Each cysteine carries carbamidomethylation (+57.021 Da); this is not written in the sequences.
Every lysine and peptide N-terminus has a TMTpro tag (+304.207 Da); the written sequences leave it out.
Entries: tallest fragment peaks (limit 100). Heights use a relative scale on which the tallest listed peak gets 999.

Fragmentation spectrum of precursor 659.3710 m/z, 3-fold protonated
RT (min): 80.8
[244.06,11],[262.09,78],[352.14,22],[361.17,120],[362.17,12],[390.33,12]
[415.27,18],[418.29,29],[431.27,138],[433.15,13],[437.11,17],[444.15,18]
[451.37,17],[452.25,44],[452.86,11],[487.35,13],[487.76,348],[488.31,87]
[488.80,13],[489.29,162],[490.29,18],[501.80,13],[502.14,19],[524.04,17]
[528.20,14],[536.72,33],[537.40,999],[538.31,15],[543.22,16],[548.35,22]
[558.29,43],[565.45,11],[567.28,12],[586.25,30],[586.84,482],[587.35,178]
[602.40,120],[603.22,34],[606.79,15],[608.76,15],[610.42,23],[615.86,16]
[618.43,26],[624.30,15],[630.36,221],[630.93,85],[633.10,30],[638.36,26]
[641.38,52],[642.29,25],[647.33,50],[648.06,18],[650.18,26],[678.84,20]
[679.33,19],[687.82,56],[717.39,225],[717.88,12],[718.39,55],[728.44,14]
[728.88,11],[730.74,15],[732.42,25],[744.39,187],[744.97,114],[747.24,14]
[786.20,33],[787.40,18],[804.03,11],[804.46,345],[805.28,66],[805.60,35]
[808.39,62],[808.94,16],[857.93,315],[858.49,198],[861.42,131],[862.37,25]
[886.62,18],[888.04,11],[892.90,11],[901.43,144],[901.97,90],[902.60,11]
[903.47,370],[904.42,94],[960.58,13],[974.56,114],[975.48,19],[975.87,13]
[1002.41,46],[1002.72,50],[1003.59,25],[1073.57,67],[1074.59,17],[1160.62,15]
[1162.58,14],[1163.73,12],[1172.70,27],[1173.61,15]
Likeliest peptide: ALENELVVSDLQVSR, 99%
Elemental formula: C79[13C]7H147N21[15N]2O29; Error: +0.1 ppm; Intensity explained: 73%; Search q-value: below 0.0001; Measured neutral mass: 1975.091 Da; Residues whose order the peaks leave open: A1-E3, L11-Q12
Assignments: 262.09 -> y2; 361.17 -> y3; 602.40 -> y5; 717.39 -> y6; 804.46 -> y7; 903.47 -> y8; 452.25 -> y8^2+; 1002.41 -> y9; 558.29 -> y10^2+; 618.43 -> b3; 732.42 -> b4; 861.42 -> b5; 431.27 -> b5^2+; 974.56 -> b6; 487.76 -> b6^2+; 1073.57 -> b7; 537.40 -> b7^2+; 1172.70 -> b8; 586.84 -> b8^2+; 630.36 -> b9^2+; 687.82 -> b10^2+; 808.39 -> b12^2+; 857.93 -> b13^2+; 901.43 -> b14^2+; 678.84 -> b10-18^2+; 489.29 -> y4 or b2; 744.39 -> y13^2+ or b11^2+; 362.17 -> y3 M+1; 603.22 -> y5 M+1; 805.28 -> y7 M+1; 862.37 -> b5 M+1; 904.42 -> y8 M+1; 975.48 -> b6 M+1; 1074.59 -> b7 M+1; 1173.61 -> b8 M+1

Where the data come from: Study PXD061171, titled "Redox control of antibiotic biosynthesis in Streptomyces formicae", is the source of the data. The sample under study is from Streptomyces formicae. The proteins underwent trypsin digestion. Instrument: Orbitrap Eclipse; fragmentation: CID. Fragment tolerance: 0.5 m/z.